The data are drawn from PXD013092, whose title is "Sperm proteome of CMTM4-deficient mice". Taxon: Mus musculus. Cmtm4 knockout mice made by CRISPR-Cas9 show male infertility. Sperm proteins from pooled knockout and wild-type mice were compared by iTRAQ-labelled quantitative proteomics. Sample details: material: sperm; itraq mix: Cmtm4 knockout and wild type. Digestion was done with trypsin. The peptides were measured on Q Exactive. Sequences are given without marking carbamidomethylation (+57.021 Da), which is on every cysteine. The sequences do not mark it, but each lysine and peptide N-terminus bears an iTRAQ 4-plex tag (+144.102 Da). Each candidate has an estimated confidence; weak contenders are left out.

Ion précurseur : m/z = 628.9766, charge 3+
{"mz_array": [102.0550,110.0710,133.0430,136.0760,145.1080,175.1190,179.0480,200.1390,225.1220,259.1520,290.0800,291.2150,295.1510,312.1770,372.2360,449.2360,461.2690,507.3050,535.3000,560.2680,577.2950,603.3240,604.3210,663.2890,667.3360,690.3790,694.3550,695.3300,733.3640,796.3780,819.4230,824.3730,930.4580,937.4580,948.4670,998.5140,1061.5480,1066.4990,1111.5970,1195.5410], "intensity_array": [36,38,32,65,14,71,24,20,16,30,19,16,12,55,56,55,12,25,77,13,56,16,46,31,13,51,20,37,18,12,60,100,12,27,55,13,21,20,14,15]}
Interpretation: NLYCELEELQHHR
Reliability: almost certain
Chemical formula: C78[13C]3H125N24[15N]O25S; Theoretical neutral mass: 1883.9070 Da; Bond coverage: 12 of 12; Protein: Coiled-coil domain-containing protein 136 (Ccdc136, Q3TVA9); Observed mass: 1883.908 Da
Peak labels: 102.0550: imm(E), 110.0710: imm(H), 133.0430: imm(C(cam)), 136.0760: imm(Y), 145.1080: intact tag, 175.1190: y1, 225.1220: y3^2+, 259.1520: b1, 290.0800: int CE, 295.1510: y2-17, 312.1770: y2, 372.2360: b2, 449.2360: y3, 507.3050: a3, 535.3000: b3, 560.2680: y4-17, 577.2950: y4, 667.3360: a4, 690.3790: y5, 695.3300: b4, 796.3780: a5, 819.4230: y6, 824.3730: b5, 930.4580: y7-18, 937.4580: b6, 948.4670: y7, 1061.5480: y8, 1066.4990: b7, 1195.5410: b8